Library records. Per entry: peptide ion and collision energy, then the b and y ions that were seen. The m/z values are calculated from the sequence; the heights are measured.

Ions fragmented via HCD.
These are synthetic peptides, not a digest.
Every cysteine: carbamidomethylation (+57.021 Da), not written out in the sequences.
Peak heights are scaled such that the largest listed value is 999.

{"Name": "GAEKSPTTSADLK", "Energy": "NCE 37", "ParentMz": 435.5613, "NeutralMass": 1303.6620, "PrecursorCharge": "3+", "mz": [129.066, 147.113, 258.108, 260.197, 285.648, 375.224, 386.203, 446.261, 460.240, 473.235, 533.293, 570.288, 634.341, 671.336, 735.388, 832.441, 919.473], "intensity": [400, 549, 50, 999, 50, 190, 200, 210, 40, 390, 460, 30, 370, 30, 70, 100, 50], "ion": ["b2", "y1", "b3", "y2", "b6++", "y3", "b4", "y4", "y9++", "b5", "y5", "b6", "y6", "b7", "y7", "y8", "y9"]}

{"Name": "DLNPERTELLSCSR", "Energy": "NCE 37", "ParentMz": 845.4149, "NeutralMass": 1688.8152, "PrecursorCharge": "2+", "mz": [175.119, 229.118, 262.151, 343.161, 422.182, 509.214, 561.290, 622.298, 625.812, 674.338, 725.358, 731.359, 735.382, 787.901, 826.405, 864.424, 955.448, 965.472, 1068.532, 1181.616, 1250.616, 1268.648], "intensity": [280, 210, 90, 70, 60, 190, 260, 160, 20, 220, 50, 80, 210, 999, 20, 150, 140, 240, 80, 60, 20, 40], "ion": ["y1", "b2", "y2", "b3", "y3", "y4", "y9++", "y5", "y10++", "y11++", "b6", "y12++", "y6", "y13++", "b7", "y7", "b8", "y8", "b9", "b10", "y10", "b11"]}

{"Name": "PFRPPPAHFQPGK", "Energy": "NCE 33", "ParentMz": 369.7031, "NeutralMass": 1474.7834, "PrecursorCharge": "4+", "mz": [147.113, 151.097, 201.118, 204.134, 245.128, 249.645, 298.171, 300.833, 301.187, 346.698, 357.190, 382.216, 392.542, 392.709, 401.230, 411.228, 429.246, 441.235, 450.746, 460.251, 489.761, 498.282, 524.280, 538.288, 576.314, 588.309, 595.335, 713.373, 763.425, 784.410, 881.463, 900.484, 978.516], "intensity": [370, 30, 150, 490, 60, 230, 280, 50, 999, 130, 140, 140, 60, 20, 390, 170, 40, 50, 390, 90, 70, 50, 120, 30, 100, 70, 30, 40, 539, 30, 20, 30, 10], "ion": ["y1", "y3++", "b3++", "y2", "b2", "b4++", "b5++", "b8+++", "y3", "b6++", "y6++", "b7++", "b10+++", "y7++", "b3", "y11+++", "y4", "y8++", "b8++", "y12+++", "y9++", "b4", "b9++", "y10++", "y5", "b10++", "b5", "y6", "b7", "y7", "y8", "b8", "y9"]}

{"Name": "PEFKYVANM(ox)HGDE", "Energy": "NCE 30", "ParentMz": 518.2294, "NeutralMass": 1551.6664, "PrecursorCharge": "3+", "mz": [148.060, 227.103, 251.637, 263.087, 320.109, 333.168, 359.627, 382.703, 395.145, 418.221, 457.168, 502.266, 590.259, 604.203, 617.290, 645.800, 665.329, 703.314, 718.246, 728.314, 764.398, 789.283, 835.435, 888.352, 1051.415], "intensity": [999, 726, 61, 182, 121, 272, 30, 424, 61, 121, 394, 272, 363, 151, 91, 91, 242, 212, 424, 484, 91, 969, 91, 333, 272], "ion": ["y1", "b2", "b4++", "y2", "y3", "b5++", "y6++", "b6++", "y7++", "b7++", "y4", "b4", "y10++", "y5", "b10++", "b11++", "b5", "b12++", "y6", "y12++", "b6", "y7", "b7", "y8", "y9"]}

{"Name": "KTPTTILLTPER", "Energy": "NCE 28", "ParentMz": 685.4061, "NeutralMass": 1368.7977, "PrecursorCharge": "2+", "mz": [175.119, 230.150, 401.214, 428.250, 502.262, 529.298, 570.835, 615.346, 621.359, 642.382, 728.430, 755.466, 841.514, 868.550, 942.562, 969.598, 1043.609, 1140.662, 1195.693, 1241.710], "intensity": [80, 320, 160, 20, 250, 20, 789, 330, 250, 40, 430, 40, 180, 40, 210, 30, 110, 999, 10, 140], "ion": ["y1", "b2", "y3", "b4", "y4", "b5", "y10++", "y5", "y11++", "b6", "y6", "b7", "y7", "b8", "y8", "b9", "y9", "y10", "b11", "y11"]}

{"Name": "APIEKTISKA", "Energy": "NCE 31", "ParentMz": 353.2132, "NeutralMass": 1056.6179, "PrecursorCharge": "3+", "mz": [169.097, 218.150, 260.160, 305.182, 324.208, 418.266, 445.271, 519.314, 647.409, 776.451, 889.535], "intensity": [120, 639, 60, 999, 140, 420, 140, 320, 340, 410, 90], "ion": ["b2", "y2", "y5++", "y3", "y6++", "y4", "y8++", "y5", "y6", "y7", "y8"]}